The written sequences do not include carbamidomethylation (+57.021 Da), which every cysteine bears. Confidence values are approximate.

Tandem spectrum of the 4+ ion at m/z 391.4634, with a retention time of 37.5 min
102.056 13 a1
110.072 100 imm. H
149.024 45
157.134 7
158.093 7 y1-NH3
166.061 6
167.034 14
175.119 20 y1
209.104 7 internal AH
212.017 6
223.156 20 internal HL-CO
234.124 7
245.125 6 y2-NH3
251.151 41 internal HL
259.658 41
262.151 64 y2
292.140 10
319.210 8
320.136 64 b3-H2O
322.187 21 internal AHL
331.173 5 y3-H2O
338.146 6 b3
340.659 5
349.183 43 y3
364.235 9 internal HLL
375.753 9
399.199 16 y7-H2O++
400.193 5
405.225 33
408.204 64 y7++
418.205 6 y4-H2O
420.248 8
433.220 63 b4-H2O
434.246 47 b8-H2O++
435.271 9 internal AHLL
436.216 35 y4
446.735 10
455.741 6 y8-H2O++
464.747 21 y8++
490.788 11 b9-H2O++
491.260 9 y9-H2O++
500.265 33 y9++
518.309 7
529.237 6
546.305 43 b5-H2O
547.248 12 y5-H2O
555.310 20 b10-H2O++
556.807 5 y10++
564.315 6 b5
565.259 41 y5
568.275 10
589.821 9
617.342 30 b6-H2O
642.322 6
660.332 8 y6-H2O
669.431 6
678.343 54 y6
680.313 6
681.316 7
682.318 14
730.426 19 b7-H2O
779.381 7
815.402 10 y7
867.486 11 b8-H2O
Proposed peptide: EAHLLALHIESSSR
Assignment confidence: 99%
Also possible: none close
Error: +2.1 ppm
Share of listed intensity explained: 77%
Source protein: G2 and S phase-expressed protein 1 (GTSE1, Q9NYZ3)
Protein's organism: Homo sapiens
Neutral mass: 1561.824 Da

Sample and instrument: The sample was obtained from Homo sapiens. Conditions of this sample: strain: U2OS; material: cells; method: Q Exactive HF; fraction: F4. Proteins were cut into peptides with trypsin. Peptide fragmentation: HCD.